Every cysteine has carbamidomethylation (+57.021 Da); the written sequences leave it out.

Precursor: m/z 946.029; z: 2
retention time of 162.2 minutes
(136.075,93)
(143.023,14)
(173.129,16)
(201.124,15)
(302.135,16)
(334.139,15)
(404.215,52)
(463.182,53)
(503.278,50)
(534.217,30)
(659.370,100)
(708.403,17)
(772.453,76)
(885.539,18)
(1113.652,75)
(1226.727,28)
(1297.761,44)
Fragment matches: 404.215 is y4, 503.278 is y5 +V, 659.370 is y7 +GV, 772.453 is y8 +L, 885.539 is y9 +L, 1113.652 is y11 +DL, 1226.727 is y12 +I, 1297.761 is y13 +A, 201.124 is b2 +IS, 173.129 is a2, 302.135 is int. TEA, 136.075 is imm Y
Candidate sequences:
- ISYTEAIDLLLGVVAEGK [90%]
Modifications: none; Bonds covered: 9 of 17; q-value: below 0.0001; Protein match: asparagine--tRNA ligase (CHLRE_03g193800v5, A0A2K3DYJ4); Residues: 341-358; Species: Chlamydomonas reinhardtii; Precursor neutral mass: 1890.043 Da; Stretches of unproven order: I1-S2, Y3-E5, D8-L9, G12-V13, A15-K18

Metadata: The sample originates from Chlamydomonas reinhardtii. The sample: material: soluble secretome of mating gametes; extract: SDS-PAGE gel slice, tryptic digest. For digestion, trypsin was used. The spectra were recorded on Orbitrap Fusion.